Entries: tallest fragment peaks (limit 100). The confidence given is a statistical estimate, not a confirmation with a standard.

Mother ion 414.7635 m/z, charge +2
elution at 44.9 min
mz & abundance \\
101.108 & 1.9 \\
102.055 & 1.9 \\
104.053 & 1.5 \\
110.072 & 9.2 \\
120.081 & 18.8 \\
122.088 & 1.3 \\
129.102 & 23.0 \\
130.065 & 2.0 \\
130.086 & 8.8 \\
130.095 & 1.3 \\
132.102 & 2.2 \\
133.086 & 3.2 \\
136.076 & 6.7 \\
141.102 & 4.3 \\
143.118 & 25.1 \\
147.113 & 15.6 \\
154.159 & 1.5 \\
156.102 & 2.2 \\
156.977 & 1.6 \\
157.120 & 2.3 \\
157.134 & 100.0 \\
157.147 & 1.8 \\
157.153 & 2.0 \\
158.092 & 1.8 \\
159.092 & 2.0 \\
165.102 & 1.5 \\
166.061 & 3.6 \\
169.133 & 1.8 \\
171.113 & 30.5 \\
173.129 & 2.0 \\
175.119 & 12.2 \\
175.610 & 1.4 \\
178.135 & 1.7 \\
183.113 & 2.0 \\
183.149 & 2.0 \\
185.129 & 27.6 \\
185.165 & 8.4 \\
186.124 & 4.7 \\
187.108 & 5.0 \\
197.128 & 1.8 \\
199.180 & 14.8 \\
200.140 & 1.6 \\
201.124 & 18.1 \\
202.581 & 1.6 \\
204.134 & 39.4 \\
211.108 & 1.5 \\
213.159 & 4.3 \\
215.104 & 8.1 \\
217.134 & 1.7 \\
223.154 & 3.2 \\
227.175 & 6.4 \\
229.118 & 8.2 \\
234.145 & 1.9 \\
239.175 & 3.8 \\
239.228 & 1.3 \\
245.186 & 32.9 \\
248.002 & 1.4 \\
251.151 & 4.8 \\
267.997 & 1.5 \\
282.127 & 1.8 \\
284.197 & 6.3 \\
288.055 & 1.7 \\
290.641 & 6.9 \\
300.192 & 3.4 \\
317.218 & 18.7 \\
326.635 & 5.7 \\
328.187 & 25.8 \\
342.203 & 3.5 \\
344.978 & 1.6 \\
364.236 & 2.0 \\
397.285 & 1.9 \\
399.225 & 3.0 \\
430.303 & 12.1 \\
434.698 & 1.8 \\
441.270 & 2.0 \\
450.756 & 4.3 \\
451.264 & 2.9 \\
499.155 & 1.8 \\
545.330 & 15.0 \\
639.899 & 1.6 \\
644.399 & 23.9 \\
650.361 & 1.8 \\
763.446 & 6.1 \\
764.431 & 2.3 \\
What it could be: {"AIE(+14.02)LALGK": 0.80, "ADLVILGK": 0.10}
More than one sequence is compatible with the scan.
Neutral mass: 827.512 Da
Labelled peaks (best match): 101.108 Imm-K, 129.102 y1-H2O, 130.086 y1-NH3, 143.118 internal-LG-CO, 147.113 y1, 157.134 a2, 171.113 internal-LG, 185.129 b2, 186.124 y2-H2O, 187.108 y2-NH3, 204.134 y2, 300.192 a3, 317.218 y3, 328.187 b3, 441.270 b4, 644.399 y6

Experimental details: Protein cleavage by trypsin. MS2 spectra: HCD, acquired on Q Exactive Plus.